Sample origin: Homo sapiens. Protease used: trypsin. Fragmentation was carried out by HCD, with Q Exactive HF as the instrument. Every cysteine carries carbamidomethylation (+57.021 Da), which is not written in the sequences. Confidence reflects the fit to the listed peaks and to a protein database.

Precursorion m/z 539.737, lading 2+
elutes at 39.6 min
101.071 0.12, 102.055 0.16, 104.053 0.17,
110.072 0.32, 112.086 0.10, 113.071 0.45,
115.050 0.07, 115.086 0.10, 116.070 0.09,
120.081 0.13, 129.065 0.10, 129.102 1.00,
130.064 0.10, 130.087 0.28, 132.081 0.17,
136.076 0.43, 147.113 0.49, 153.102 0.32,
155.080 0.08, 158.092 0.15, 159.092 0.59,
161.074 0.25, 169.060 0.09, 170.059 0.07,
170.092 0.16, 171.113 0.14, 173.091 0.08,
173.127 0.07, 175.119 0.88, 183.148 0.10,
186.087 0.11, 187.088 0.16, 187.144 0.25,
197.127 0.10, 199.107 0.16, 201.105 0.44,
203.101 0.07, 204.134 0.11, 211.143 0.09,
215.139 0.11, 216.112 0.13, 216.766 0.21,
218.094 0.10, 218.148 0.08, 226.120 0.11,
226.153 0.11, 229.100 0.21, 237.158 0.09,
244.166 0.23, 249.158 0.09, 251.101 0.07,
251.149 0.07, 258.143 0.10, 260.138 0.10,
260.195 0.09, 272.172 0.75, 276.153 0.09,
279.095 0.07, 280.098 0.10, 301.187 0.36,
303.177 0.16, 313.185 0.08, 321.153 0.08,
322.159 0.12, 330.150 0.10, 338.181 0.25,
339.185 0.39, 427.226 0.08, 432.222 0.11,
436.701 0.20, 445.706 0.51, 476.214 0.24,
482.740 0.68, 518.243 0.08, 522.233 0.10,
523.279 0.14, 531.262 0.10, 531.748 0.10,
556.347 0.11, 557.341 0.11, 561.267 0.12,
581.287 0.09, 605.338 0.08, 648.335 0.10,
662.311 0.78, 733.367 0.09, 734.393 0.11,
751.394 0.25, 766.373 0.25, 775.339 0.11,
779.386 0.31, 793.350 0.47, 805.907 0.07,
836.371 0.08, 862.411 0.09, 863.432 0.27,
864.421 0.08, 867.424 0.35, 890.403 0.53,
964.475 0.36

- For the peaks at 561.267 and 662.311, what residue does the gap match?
  Observed 101.044, residue mass 101.048, matched to threonine (T).

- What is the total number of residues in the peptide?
  Peptide length = 9 residues.

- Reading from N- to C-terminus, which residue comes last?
  Arginine (R)

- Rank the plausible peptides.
  1. GMPMTEEQR (prob. 99%)

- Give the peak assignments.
  Q immonium 101.071 | E immonium 102.055 | M immonium 104.053 | R-NH3 immonium 112.086 | y1-NH3 158.092 | a2 161.074 | y1 175.119 | y2 303.177 | int. PMT 330.150 | y3 432.222 | y7-H2O++ 436.701 | y7++ 445.706 | y4 561.267 | y5 662.311 | y6-H2O 775.339 | y6 793.350 | y7 890.403